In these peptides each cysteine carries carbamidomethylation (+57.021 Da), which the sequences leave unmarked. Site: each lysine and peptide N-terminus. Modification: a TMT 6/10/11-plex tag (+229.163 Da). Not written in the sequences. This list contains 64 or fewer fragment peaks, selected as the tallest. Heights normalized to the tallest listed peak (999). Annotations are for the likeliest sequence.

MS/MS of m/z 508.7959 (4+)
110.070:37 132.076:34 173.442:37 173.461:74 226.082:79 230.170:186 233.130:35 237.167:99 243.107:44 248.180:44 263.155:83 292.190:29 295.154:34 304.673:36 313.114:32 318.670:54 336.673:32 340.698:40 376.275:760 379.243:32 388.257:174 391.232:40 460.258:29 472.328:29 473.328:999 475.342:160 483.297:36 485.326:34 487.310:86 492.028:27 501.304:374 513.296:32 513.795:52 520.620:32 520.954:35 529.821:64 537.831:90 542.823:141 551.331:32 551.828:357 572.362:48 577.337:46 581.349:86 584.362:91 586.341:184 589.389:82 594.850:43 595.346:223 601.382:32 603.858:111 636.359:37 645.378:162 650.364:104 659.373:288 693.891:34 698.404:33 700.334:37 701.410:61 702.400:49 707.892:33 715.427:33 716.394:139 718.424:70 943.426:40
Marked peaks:
376.275: y1 +K
473.328: y2 +P
237.167: y2^2
601.382: y3 +Q
715.427: y4 +N
388.257: b3^2 +TKS
501.304: b5^2 +PE
551.828: b6^2 +T
595.346: b7^2 +S
659.373: b8^2 +Q
716.394: b9^2 +N
584.362: y3-NH3
698.404: y4-NH3
542.823: b6-H2O^2
586.341: b7-H2O^2
650.364: b8-H2O^2
243.107: int QN
230.170: whole tag
Leading candidate: TKSPETSQNQPK
ID confidence: 0.99
PTMs: only the fixed ones
Calculated monoisotopic mass: 2031.1569 Da

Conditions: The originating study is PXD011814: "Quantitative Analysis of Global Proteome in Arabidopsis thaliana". Biological source: Arabidopsis thaliana. Conditions of this sample: material: seedling. Digest: trypsin. Spectra were acquired by HCD fragmentation; the instrument was Q Exactive.